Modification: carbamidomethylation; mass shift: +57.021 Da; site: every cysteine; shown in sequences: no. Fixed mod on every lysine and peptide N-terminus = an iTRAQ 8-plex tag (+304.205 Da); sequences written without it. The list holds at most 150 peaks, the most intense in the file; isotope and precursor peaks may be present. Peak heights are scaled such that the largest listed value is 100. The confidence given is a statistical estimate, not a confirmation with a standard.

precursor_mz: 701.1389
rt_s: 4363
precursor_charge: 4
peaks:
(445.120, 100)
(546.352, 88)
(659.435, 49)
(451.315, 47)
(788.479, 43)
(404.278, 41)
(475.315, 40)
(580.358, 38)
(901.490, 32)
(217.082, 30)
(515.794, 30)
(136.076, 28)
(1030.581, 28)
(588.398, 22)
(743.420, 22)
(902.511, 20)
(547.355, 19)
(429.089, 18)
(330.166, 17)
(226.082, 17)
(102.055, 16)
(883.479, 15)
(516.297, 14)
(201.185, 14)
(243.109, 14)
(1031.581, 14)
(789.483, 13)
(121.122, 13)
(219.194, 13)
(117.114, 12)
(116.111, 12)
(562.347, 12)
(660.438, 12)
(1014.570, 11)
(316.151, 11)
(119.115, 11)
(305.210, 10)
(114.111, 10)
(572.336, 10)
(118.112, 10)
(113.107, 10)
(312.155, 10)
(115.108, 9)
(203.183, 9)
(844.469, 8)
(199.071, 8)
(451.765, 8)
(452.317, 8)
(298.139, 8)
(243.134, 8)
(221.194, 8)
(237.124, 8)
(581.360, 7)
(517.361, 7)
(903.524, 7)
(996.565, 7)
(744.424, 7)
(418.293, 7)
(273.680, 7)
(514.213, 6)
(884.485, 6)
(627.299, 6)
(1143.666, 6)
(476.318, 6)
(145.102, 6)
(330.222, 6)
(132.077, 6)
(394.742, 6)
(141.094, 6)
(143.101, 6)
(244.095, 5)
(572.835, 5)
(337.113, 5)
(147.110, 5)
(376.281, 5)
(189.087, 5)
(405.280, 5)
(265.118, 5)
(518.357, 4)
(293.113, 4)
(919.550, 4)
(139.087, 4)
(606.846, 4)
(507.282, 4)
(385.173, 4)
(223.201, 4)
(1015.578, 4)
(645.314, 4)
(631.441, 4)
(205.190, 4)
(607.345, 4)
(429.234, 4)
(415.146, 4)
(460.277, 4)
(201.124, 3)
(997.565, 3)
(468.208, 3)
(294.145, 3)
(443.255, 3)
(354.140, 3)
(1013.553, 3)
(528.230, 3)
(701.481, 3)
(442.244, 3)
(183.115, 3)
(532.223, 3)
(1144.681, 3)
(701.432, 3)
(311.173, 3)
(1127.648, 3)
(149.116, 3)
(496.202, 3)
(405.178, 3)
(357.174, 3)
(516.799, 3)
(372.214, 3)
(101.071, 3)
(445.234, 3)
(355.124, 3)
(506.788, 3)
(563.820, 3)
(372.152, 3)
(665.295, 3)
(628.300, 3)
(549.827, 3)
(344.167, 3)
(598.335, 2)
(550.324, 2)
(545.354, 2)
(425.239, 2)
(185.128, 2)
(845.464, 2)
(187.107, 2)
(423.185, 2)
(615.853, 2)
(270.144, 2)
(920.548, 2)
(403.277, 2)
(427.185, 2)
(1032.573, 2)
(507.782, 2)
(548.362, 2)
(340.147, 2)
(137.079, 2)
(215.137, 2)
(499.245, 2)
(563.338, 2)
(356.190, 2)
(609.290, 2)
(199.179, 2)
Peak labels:
451.315	y1 +K
580.358	y2 +E
743.420	y3 +Y
372.214	y3++
844.469	y4 +T
901.490	y5 +G
1014.570	y6 +L
1127.648	y7 +L
404.278	b1 +V
475.315	b2 +A
546.352	b3 +A
659.435	b4 +L
788.479	b5 +E
902.511	b6 +N
1030.581	b7 +Q
1143.666	b8 +I
562.347	y2-H2O
563.338	y2-NH3
883.479	y5-H2O
442.244	y5-H2O++
996.565	y6-H2O
1013.553	b7-NH3
376.281	a1
518.357	a3
631.441	a4
183.115	int IS-H2O
185.128	int AL
187.107	int VS
189.087	int SE-CO
199.071	int SE-H2O
201.124	int IS
215.137	int LE-CO
217.082	int SE
226.082	int EN-H2O
237.124	int TY-CO
243.109	int NQ
243.134	int LE
244.095	int EN
265.118	int TY
293.113	int YE
298.139	int SEV-H2O
312.155	int ISE-H2O
316.151	int SEV
330.166	int ISE
354.140	int ENQ-H2O
356.190	int NQI
357.174	int LEN
372.152	int ENQ
429.234	int ISEV
101.071	immonium Q
102.055	immonium E
136.076	immonium Y
305.210	tag ion
113.107	reporter
114.111	reporter
115.108	reporter
116.111	reporter
117.114	reporter
118.112	reporter
119.115	reporter
121.122	reporter
137.079	immonium Y iso1
405.280	b1 iso1
452.317	y1 iso1
476.318	b2 iso1
547.355	b3 iso1
548.362	b3 iso2
581.360	y2 iso1
660.438	b4 iso1
744.424	y3 iso1
789.483	b5 iso1
845.464	y4 iso1
884.485	y5-H2O iso1
903.524	b6 iso1
997.565	y6-H2O iso1
1015.578	y6 iso1
1031.581	b7 iso1
1032.573	b7 iso2
1144.681	b8 iso1
Candidate: VAALENQISEVSELLGTYEK - almost certain, 99%
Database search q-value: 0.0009 | Protein: GRIP and coiled-coil domain-containing protein 1 (Gcc1, A6IEA5) | Residues: 363-382 | Residues whose order the peaks leave open: S9-E13

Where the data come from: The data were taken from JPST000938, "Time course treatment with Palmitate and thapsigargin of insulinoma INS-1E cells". The origin of the sample is Rattus rattus. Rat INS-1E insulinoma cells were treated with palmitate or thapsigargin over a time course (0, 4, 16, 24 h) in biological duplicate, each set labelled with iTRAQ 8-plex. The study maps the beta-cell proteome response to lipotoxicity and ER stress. Sample conditions: material: INS-1E insulinoma cells; strain: INS-1E. The proteins were cleaved with trypsin. Data were collected with HCD fragmentation on LTQ Orbitrap Velos.